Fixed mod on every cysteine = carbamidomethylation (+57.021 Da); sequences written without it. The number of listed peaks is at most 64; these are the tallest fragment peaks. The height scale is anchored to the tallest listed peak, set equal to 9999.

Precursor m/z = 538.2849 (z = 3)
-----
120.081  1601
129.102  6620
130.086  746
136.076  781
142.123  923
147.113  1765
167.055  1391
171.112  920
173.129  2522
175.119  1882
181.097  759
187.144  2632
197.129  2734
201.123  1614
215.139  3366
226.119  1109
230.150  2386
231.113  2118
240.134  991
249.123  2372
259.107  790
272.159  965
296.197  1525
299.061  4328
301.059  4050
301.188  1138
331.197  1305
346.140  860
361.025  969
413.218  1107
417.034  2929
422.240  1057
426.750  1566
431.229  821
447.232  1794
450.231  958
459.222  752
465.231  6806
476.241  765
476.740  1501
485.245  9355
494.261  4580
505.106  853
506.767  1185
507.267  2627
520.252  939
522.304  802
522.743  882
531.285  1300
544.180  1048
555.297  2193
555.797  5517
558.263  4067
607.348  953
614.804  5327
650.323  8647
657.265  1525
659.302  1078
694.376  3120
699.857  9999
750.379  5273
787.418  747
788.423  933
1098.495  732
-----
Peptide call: ITVALADGGRPDNTGR
Probability correct: 0.99
Not ruled out: n/a
Theoretical neutral mass: 1611.8329 Da | Precursor error: -0.0 ppm | Matched intensity: 38% | Bond coverage: 9 of 15 | Protein: Alanine--tRNA ligase, cytoplasmic (AARS1, P49588) | Position in protein: 305-320 | Neutral mass: 1611.833 Da
Marked peaks:
y1 175.119
y4 447.232
y9++ 465.231
y10++ 522.743
y11++ 558.263
y12++ 614.804
y13++ 650.323
y14++ 699.857
y15++ 750.379
b2 215.139
y11-NH3 1098.495
b2-H2O 197.129
b3-H2O 296.197
a2 187.144
int. TVA 272.159

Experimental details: Material from Homo sapiens was analysed. The fragments were produced by HCD.